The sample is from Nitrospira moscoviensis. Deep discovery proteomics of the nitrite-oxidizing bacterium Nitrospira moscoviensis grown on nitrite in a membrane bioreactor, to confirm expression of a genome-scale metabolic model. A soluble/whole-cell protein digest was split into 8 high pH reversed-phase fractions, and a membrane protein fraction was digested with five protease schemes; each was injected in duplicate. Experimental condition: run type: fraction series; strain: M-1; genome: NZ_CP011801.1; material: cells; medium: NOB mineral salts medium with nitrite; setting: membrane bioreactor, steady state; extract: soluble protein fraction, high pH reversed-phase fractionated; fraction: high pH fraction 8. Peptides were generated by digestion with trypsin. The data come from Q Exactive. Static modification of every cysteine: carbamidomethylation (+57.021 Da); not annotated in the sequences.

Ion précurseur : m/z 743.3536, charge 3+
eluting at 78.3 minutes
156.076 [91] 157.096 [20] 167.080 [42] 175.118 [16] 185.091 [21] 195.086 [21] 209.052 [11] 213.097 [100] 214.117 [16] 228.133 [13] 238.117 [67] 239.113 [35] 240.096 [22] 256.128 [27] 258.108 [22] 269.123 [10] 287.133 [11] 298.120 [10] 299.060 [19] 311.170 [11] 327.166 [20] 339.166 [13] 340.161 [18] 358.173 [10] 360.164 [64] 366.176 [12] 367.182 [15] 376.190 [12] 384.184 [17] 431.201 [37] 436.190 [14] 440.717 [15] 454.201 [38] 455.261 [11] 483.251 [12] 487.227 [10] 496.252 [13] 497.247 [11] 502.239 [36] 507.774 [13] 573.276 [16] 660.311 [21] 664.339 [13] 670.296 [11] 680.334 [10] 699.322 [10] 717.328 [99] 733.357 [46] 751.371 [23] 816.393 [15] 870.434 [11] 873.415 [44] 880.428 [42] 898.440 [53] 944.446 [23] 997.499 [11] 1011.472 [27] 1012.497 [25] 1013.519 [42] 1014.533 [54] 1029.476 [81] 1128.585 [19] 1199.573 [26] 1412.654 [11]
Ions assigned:
* 156.08 = y1
* 213.10 = y2
* 360.16 = y3
* 431.20 = y4
* 502.24 = y5
* 573.28 = y6
* 660.31 = y7
* 717.33 = y8
* 816.39 = y9
* 873.42 = y10
* 944.45 = y11
* 1199.57 = y14
* 239.11 = b2
* 340.16 = b3
* 454.20 = b4
* 664.34 = b6
* 751.37 = b7
* 376.19 = b7(2+)
* 898.44 = b8
* 1029.48 = b9
* 1412.65 = b14
* 195.09 = y2-H2O
* 699.32 = y8-H2O
* 436.19 = b4-H2O
* 733.36 = b7-H2O
* 367.18 = b7-H2O(2+)
* 880.43 = b8-H2O
* 440.72 = b8-H2O(2+)
* 1011.47 = b9-H2O
* 157.10 = internal-GV
* 167.08 = internal-PS-H2O
* 185.09 = internal-PS
* 214.12 = internal-GVG
* 228.13 = internal-AGV
* 238.12 = internal-PSA-H2O
* 256.13 = internal-PSA
* 287.13 = internal-SAAG
* 327.17 = internal-PSAA
* 384.18 = internal-PSAAG
* 483.25 = internal-PSAAGV
Best match: THTNPLSFMPSAAGVGSAAAFGH, confident
PTMs: none | Theoretical neutral mass: 2227.0480 Da | Error: -4.1 ppm | Share of listed intensity explained: 77% | Backbone bonds with an ion: 18 of 22 | Source protein: 2-oxoglutarate:ferredoxin oxidoreductase delta subunit (forD, A0A0K2G932) | Location: 225-247 | Observed mass: 2227.039 Da | Specificity: one end was not made by the enzyme | Order not shown by the fragments: T1-H2, P5-L6, P10-A12